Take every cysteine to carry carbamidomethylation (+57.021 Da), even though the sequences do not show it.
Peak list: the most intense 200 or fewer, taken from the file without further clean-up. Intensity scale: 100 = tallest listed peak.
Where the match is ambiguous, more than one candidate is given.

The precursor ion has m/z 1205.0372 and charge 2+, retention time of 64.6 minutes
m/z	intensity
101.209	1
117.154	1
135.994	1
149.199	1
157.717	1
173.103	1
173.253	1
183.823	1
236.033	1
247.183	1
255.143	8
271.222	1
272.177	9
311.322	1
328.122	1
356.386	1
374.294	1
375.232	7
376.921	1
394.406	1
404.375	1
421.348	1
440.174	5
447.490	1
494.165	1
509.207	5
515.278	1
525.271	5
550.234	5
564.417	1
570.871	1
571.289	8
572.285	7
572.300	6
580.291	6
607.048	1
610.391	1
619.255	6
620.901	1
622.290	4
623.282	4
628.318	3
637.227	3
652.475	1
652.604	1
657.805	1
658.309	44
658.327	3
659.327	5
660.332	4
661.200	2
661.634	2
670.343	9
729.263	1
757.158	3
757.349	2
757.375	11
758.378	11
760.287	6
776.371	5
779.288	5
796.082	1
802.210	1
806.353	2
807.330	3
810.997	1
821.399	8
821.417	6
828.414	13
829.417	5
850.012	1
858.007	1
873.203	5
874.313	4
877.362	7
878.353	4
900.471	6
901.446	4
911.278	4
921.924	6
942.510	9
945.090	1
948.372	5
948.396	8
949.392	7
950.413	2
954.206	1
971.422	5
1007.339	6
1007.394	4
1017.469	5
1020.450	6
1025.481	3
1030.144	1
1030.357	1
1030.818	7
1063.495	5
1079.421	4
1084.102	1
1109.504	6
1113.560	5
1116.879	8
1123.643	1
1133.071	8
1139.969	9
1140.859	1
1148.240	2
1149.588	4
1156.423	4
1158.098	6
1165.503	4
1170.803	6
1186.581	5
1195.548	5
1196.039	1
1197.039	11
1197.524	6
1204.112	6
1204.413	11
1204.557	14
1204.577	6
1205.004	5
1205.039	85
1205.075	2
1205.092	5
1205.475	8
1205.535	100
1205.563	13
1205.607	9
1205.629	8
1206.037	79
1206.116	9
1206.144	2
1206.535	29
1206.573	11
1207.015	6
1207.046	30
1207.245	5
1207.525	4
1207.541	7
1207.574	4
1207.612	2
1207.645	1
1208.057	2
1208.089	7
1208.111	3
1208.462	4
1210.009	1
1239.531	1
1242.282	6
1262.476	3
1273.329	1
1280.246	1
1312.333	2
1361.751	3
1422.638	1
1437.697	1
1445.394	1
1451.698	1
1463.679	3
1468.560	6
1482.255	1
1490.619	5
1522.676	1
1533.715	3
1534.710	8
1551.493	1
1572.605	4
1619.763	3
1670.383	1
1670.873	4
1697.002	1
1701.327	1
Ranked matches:
1. AGVSCCELAEEDFLAVSPSDPR [90%]
Modified residues: only the fixed ones | Mass error: -1.1 ppm | Source protein: 28S rRNA (cytosine-C(5))-methyltransferase (NSUN5, Q96P11) | Location: 274-295 | Residues whose order the peaks leave open: A1-L8, E10-F13, P18-D20, P21-R22
Assignments: y2-NH3 (255.14) | y2 (272.18) | y5 (571.29) | y6 (658.31) | y7 (757.38) | y7 isotope (758.38) | y8 (828.41) | y8 isotope (829.42) | b8 (877.36) | b9 (948.40) | b9 isotope (949.39) | y11-NH3 (1186.58) | parent²⁺ (1205.04) | b13 (1468.56)

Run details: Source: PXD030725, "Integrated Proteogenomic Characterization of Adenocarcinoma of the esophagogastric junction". Sample species: Homo sapiens. Recorded for this sample: material: esophagogastric junction tissue. Cleaved with trypsin. Which instrument? autoflex.